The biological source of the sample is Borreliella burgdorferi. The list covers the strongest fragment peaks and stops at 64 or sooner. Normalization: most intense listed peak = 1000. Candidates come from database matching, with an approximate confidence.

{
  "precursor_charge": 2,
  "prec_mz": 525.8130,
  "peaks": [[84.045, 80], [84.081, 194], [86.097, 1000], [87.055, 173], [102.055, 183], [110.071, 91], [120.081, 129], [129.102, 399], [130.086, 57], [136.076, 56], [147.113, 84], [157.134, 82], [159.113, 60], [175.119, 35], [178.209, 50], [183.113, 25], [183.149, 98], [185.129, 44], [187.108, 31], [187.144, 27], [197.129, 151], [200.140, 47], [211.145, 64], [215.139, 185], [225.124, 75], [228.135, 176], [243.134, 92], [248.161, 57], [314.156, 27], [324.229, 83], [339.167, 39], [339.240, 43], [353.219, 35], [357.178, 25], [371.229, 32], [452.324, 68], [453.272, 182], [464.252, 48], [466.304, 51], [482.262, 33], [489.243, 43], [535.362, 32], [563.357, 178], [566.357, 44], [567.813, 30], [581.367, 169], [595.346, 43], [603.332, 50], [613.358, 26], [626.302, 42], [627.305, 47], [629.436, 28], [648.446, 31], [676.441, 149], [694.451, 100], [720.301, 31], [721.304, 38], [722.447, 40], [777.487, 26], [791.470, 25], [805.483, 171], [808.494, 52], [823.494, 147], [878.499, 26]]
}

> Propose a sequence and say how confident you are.
1. (pyro)-EIKPILELN: 99%

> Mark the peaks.
a1 (84.05); imm K-NH3 (84.08); imm L/I (86.10); imm N (87.06); imm E (102.06); a2 (197.13); b2 (225.12); y2-H2O (228.14); int(PIL) (324.23); int(IKP) (339.24); b3 (353.22); y3-H2O (357.18); int(IKPI) (452.32); int(PILE) (453.27); a5 (535.36); b5 (563.36); int(PILEL) (566.36); a6 (648.45); b6 (676.44); a7 (777.49); b7 (805.48); y7-H2O (808.49)

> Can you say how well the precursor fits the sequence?
Calculated m/z 525.8133 implies an error of -0.6 ppm.